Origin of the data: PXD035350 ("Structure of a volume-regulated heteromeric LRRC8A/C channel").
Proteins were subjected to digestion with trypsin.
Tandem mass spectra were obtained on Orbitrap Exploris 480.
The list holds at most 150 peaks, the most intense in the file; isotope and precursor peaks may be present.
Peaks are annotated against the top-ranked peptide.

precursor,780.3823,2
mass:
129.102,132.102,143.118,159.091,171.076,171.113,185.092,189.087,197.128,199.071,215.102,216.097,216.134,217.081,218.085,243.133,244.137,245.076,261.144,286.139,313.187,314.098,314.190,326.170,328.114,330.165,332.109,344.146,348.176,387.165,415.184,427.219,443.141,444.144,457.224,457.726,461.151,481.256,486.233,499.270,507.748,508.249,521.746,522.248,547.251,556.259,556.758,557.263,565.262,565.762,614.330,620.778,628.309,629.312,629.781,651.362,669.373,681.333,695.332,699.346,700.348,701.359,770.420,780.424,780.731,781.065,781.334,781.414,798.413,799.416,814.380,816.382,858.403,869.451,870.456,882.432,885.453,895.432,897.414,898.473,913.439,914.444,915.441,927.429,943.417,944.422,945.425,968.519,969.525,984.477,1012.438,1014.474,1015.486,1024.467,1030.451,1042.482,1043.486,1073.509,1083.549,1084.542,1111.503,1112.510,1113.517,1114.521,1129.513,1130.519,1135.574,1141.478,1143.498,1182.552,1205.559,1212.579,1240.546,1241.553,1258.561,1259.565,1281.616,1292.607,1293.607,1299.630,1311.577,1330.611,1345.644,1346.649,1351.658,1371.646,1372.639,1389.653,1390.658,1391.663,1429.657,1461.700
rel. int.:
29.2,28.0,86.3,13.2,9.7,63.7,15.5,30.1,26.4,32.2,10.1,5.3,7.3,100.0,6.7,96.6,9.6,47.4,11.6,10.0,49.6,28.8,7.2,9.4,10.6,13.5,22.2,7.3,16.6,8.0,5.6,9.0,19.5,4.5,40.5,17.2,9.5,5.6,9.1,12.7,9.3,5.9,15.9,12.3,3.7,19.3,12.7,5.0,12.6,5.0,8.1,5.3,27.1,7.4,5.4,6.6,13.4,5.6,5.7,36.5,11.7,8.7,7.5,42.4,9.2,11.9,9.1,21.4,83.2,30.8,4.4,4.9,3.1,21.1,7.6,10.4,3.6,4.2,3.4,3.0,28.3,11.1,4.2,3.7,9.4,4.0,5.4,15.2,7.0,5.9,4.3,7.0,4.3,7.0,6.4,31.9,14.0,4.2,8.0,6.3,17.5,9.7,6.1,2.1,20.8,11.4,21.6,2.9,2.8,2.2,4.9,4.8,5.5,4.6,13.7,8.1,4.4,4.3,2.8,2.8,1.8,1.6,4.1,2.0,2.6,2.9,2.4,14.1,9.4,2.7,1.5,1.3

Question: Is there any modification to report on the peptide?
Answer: No.

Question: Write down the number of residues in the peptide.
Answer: Number of residues: 14.

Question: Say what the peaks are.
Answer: 132.10 (y1); 143.12 (a2); 159.09 (immonium W); 171.11 (b2); 243.13 (y2-H2O); 244.14 (y2-H2O 13C); 261.14 (y2); 286.14 (AVD internal); 313.19 (PSK internal); 314.10 (DES-H2O internal); 314.19 (PSK internal 13C); 330.17 (y3-H2O); 332.11 (DES internal); 344.15 (VDE internal); 348.18 (y3); 387.17 (WEA internal); 415.18 (EAVD internal); 461.15 (DESE internal); 486.23 (WEAV internal); 499.27 (PSKW internal); 628.31 (PSKWE internal); 629.31 (PSKWE internal 13C); 651.36 (b6-H2O); 669.37 (b6); 695.33 (y12²⁺); 699.35 (PSKWEA internal); 700.35 (PSKWEA internal 13C); 770.42 (a7); 798.41 (b7); 799.42 (b7 13C); 869.45 (b8); 870.46 (b8 13C); 968.52 (b9); 969.53 (b9 13C); 1083.55 (b10); 1205.56 (y10); 1212.58 (b11); 1281.62 (b12-H2O); 1292.61 (y11); 1293.61 (y11 13C); 1299.63 (b12); 1371.65 (y12-H2O); 1372.64 (y12-H2O 13C); 1389.65 (y12); 1390.66 (y12 13C); 1391.66 (y12 13C2)

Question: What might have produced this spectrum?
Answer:
* VAPSKWEAVDESEL 99%

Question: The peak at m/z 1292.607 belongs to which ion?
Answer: The peak at m/z 1292.607 is y11: the last 11 residues (SKWEAVDESEL), charge 1+.